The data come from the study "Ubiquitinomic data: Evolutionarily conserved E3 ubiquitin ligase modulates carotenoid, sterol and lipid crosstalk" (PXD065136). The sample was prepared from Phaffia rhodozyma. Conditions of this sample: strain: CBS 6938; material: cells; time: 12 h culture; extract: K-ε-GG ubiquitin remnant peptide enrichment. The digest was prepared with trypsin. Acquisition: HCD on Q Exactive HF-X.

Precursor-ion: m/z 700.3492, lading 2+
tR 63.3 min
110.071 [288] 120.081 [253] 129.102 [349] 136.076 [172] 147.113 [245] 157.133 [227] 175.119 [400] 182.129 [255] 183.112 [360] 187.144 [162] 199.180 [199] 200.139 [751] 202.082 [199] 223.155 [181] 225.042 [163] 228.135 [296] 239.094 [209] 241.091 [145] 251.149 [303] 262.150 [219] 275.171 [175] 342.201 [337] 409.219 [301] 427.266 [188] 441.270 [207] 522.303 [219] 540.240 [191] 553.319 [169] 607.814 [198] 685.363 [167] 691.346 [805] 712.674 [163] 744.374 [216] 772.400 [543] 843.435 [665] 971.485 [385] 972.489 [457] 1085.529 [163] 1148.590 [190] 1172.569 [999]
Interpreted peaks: 175.119: y1, 262.150: y2, 409.219: y3, 522.303: y4, 685.363: y5, 772.400: y6, 843.435: y7, 971.485: y8, 1085.529: y9, 1172.569: y10, 228.135: b2, 540.240: b5-NH3, 200.139: a2, 691.346: precursor-H2O²⁺, 202.082: int(SN), 120.081: immonium F, 136.076: immonium Y, 972.489: y8 13C
Proposed sequence: QVSNQASYLFSR, 0.99
Mods: none; Monoisotopic mass: 1398.6892 Da; Share of listed intensity explained: 59%; Bonds covered: 10 of 11; From protein: U3 small nucleolar RNA-associated protein 10 (A0A0F7SYG8); Organism: Phaffia rhodozyma; Precursor neutral mass: 1398.684 Da; Residues whose order the peaks leave open: Q1-V2